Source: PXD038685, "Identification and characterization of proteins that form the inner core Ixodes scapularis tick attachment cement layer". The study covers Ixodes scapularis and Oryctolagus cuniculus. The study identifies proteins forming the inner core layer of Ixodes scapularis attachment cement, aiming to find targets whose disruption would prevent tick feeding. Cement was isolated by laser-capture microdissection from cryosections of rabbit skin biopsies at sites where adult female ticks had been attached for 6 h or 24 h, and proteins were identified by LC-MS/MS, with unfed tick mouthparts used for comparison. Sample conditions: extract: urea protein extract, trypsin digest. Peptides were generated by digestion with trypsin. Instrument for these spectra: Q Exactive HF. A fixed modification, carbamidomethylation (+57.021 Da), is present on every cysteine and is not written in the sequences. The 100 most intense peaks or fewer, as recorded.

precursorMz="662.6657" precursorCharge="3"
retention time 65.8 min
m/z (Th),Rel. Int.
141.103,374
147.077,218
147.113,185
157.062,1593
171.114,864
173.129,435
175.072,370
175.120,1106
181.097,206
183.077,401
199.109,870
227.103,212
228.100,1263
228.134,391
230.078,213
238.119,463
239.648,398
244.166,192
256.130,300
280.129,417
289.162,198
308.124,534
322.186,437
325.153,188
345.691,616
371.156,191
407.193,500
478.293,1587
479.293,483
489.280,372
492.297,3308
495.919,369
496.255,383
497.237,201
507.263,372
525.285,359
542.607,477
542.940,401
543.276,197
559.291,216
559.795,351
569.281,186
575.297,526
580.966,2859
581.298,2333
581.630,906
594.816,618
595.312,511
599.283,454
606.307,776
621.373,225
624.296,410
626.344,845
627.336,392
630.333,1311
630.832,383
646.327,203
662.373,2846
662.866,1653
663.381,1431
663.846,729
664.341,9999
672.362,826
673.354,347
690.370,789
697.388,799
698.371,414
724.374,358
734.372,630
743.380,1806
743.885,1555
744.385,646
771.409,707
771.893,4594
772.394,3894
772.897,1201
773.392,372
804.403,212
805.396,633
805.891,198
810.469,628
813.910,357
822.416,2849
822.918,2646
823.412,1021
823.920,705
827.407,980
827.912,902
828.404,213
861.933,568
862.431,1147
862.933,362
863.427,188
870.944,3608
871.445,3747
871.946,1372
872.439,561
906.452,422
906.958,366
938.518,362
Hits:
#1 SSAPTGPEAAIANEPN[Deamidated]RFR | high
Mods: deamidation on N16
Elemental formula: C84H132N26O30
Monoisotopic mass: 1984.9603 Da
Mass error: +7.5 ppm
Intensity explained: 56%
Cleavages seen: 12 of 18
Organism: Ixodes scapularis
Order not shown by the fragments: P7-E8, I11-E14, P15-N16
Fragment matches: 175.12 y1, 322.19 y2, 478.29 y3, 239.65 y3²⁺, 690.37 y5, 345.69 y5²⁺, 559.29 y9²⁺, 594.82 y10²⁺, 630.33 y11²⁺, 743.38 y13²⁺, 771.89 y14²⁺, 822.42 y15²⁺, 870.94 y16²⁺, 580.97 y16³⁺, 906.45 y17²⁺, 175.07 b2, 673.35 y5-NH3, 734.37 y13-H2O²⁺, 813.91 y15-NH3²⁺, 861.93 y16-H2O²⁺, 862.43 y16-NH3²⁺, 157.06 b2-H2O, 228.10 b3-H2O, 325.15 b4-H2O, 147.08 a2, 171.11 int(PT-CO), 181.10 int(PT-H2O), 199.11 int(PT), 227.10 int(PE), 238.12 int(SAP-H2O), 256.13 int(SAP), 479.29 y3 13C, 581.30 y16³⁺ 13C, 581.63 y16³⁺ 13C2, 630.83 y11²⁺ 13C, 743.89 y13²⁺ 13C, 744.39 y13²⁺ 13C2, 772.39 y14²⁺ 13C, 772.90 y14²⁺ 13C2, 773.39 y14²⁺ 13C3, 822.92 y15²⁺ 13C, 862.93 y16-NH3²⁺ 13C, 863.43 y16-NH3²⁺ 13C2, 871.45 y16²⁺ 13C, 871.95 y16²⁺ 13C2, 906.96 y17²⁺ 13C